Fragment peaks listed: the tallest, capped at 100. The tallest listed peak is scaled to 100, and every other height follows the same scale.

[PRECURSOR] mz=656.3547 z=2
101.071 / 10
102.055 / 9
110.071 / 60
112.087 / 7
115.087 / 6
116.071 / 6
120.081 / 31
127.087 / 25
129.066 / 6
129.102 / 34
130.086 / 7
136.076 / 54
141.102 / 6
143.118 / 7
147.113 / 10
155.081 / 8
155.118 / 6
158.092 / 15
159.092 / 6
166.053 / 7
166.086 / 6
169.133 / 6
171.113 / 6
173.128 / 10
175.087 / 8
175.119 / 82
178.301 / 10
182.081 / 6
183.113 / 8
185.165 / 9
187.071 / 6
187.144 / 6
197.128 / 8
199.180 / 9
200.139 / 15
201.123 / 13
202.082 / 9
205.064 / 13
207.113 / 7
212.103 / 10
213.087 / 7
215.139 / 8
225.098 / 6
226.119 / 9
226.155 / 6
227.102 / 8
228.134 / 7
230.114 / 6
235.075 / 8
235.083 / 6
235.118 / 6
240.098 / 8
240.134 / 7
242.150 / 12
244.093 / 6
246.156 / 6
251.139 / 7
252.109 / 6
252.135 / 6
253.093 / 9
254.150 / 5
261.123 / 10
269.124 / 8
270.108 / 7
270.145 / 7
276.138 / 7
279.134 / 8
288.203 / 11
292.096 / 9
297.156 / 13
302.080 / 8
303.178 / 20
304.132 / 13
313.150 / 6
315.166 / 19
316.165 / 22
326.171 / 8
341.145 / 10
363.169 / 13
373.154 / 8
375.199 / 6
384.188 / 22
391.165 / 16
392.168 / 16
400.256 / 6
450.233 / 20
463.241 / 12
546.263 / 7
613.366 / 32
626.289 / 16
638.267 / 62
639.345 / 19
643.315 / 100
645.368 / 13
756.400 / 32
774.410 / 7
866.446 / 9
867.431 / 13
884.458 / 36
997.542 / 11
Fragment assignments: 175.119: y1; 303.178: y2; 546.263: y5; 643.315: y6; 756.400: y7; 884.458: y8; 997.542: y9; 201.123: b2; 315.166: b3; 158.092: y1-NH3; 626.289: y6-NH3; 866.446: y8-H2O; 867.431: y8-NH3; 183.113: b2-H2O; 297.156: b3-H2O; 173.128: a2; 212.103: int. PGG; 244.093: int. GGE; 341.145: int. PGGE; 101.071: Q immonium; 102.055: E immonium; 112.087: R-NH3 immonium
What it could be:
- LSNIQLPGGEQR - 99%
PTMs: none
Chemical formula: C55H94N18O19
Theoretical neutral mass: 1310.6943 Da
Error: +0.4 ppm
Matched intensity: 33%
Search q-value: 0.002
Neutral mass: 1310.695 Da

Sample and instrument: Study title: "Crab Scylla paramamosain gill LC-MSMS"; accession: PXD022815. Material from Scylla paramamosain was analysed. Label-free proteomics of mud crab gills to study responses to low (5 ppt) and high (33 ppt) salinity compared with 25 ppt control, after 6 hours and 10 days of exposure. Three individuals per group were sampled. The protease used was trypsin. Instrument used: Orbitrap Fusion Lumos. Fragmentation used: HCD.